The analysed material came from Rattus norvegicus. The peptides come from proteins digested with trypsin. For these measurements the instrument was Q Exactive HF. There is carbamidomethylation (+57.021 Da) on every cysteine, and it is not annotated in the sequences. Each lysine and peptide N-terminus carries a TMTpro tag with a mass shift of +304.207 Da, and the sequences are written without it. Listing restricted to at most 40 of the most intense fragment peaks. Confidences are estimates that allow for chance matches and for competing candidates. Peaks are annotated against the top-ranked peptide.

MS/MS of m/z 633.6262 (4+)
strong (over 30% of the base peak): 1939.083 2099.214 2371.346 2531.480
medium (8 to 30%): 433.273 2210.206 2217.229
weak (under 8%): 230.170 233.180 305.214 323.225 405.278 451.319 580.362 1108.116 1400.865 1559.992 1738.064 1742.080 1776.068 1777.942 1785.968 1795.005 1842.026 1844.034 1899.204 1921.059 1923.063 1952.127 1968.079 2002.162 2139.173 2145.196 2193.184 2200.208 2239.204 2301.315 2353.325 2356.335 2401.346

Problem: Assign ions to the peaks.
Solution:
p	2531.480
y10	2099.214
b1	433.273
y9	2002.162
y5	1559.992
y2	580.362
cleaved tag	305.214
a1	405.278
y7	1776.068
b9	1952.127
y1	451.319

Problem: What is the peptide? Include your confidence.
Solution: QPPETDKKN[+0.9840]EK (prob. 95%)

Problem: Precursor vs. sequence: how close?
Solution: Error in ppm: +0.3 (calculated m/z 633.6260).

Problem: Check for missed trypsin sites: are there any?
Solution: 2 missed, following K7 and K8.

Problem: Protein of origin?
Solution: Protein LYRIC (Mtdh, Q9Z1W6), residues 150 to 160.